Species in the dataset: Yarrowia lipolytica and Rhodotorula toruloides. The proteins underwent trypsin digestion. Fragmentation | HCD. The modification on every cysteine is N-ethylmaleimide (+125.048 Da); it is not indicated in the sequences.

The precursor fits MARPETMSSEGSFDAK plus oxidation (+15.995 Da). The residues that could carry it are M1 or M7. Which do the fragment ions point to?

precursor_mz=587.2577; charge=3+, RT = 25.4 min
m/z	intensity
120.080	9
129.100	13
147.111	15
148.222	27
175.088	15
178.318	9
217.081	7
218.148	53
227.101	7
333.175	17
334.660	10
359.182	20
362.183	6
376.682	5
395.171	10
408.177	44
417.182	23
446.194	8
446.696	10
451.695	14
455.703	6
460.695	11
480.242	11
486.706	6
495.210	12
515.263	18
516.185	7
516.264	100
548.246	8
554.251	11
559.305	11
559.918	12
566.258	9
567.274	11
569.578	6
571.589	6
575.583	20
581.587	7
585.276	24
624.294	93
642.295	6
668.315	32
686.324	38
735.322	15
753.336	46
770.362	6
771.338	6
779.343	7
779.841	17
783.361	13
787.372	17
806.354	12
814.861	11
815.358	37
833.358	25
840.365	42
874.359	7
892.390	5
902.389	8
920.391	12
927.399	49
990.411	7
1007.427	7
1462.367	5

The modification is located at M7, i.e. MARPETM[+15.9949]SSEGSFDAK. b3 at 359.182, b5 at 585.276 and b6 at 686.324 will fit M7 but will not fit M1.

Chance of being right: 99%
Fragment annotation: imm(F) = 120.080; y1-18 = 129.100; y1 = 147.111; a2 = 175.088; int(SE) = 217.081; y2 = 218.148; int(PE) = 227.101; y3 = 333.175; b6-18^2 = 334.660; b3 = 359.182; b7-18^2 = 408.177; b7^2 = 417.182; b8-18^2 = 451.695; b8^2 = 460.695; y4 = 480.242; b9-18^2 = 495.210; y5 = 567.274; b5 = 585.276; y6 = 624.294; b6-18 = 668.315; b6 = 686.324; y7-18 = 735.322; y7 = 753.336; y14^2 = 779.343; y15^2 = 814.861; b7 = 833.358; y8 = 840.365; a8 = 892.390; b8 = 920.391; y9 = 927.399; b9 = 1007.427